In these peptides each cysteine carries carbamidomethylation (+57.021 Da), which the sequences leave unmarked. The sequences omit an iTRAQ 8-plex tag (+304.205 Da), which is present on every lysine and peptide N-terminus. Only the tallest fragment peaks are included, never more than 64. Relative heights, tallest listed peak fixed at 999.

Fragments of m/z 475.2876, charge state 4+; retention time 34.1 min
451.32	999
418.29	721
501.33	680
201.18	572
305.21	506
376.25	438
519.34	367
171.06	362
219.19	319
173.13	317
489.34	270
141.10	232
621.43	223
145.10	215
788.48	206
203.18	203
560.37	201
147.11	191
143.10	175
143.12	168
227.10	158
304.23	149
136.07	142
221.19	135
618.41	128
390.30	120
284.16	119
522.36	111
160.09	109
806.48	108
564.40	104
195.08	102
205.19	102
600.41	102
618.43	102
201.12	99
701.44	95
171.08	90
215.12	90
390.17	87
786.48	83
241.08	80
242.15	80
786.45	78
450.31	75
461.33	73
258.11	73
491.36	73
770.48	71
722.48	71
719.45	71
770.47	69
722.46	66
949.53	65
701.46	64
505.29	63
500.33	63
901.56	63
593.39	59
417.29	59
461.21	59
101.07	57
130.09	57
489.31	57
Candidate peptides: {"LTVTSLQETGLK": "confident"}
Modifications: only the fixed ones | Protein match: Filamin-C (Flnc, Q8VHX6) | Taxon: Mus musculus | Neutral mass: 1897.121 Da
Fragment ions:
* 451.32 = y1
* 564.40 = y2
* 621.43 = y3
* 722.48 = y4
* 418.29 = b1
* 519.34 = b2
* 618.41 = b3
* 719.45 = b4
* 806.48 = b5
* 501.33 = b2-H2O
* 600.41 = b3-H2O
* 701.46 = b4-H2O
* 788.48 = b5-H2O
* 901.56 = b6-H2O
* 390.30 = a1
* 491.36 = a2
* 101.07 = Imm-Q
* 305.21 = tag ion

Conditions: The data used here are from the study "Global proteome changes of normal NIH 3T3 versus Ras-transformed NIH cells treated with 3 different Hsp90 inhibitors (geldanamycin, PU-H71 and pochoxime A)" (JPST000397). Source species: Mus musculus. The peptides result from digestion with trypsin. Instrument for these spectra: TripleTOF 5600.